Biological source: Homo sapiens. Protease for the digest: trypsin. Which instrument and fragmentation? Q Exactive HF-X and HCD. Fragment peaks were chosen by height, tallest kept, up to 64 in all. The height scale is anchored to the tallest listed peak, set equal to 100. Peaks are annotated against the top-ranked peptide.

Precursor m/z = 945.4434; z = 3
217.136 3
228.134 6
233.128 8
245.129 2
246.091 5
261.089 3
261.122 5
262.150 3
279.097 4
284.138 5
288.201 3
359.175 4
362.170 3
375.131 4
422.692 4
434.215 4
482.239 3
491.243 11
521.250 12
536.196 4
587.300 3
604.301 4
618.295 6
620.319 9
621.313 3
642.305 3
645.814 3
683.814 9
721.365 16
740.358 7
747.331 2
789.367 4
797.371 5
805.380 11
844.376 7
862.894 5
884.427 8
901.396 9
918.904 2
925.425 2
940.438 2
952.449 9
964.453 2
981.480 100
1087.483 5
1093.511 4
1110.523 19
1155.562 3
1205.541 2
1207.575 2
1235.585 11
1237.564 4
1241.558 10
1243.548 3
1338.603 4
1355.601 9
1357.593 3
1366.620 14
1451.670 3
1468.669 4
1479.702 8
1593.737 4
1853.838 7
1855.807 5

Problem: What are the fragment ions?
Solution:
228.134 LN internal
233.128 PY-CO internal
245.129 FP internal
246.091 NM internal
261.089 b2-H2O
261.122 PY internal
279.097 b2
284.138 PW internal
359.175 MLN internal
362.170 PYT internal
375.131 NME internal
434.215 y4
482.239 y9-H2O++
491.243 y9++
521.250 y5
536.196 b4
618.295 b9++
620.319 y6
642.305 PWMLN internal
683.814 b10++
721.365 y7
740.358 b11++
797.371 b12++
805.380 b6
862.894 b13++
884.427 y8
918.904 b14-NH3++
952.449 b7
964.453 y9-NH3
981.480 y9
1093.511 y18++
1110.523 y10
1235.585 b9
1241.558 y11
1355.601 y12
1366.620 b10
1451.670 y13-NH3
1468.669 y13
1479.702 b11
1593.737 b12
1853.838 b14

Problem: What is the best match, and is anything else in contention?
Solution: YDEQIRFPWMLNMEPYTVSGMAR
Confidence: 0.99

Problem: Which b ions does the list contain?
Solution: b2, b4, b6, b7, b9, b10, b11, b12, b13 and b14.

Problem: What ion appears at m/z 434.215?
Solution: mz=434.215; ion=y4; description=the last 4 residues (GMAR), charge 1+

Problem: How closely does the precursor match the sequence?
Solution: Calculation gives m/z 945.4415, hence an error of +2.0 ppm.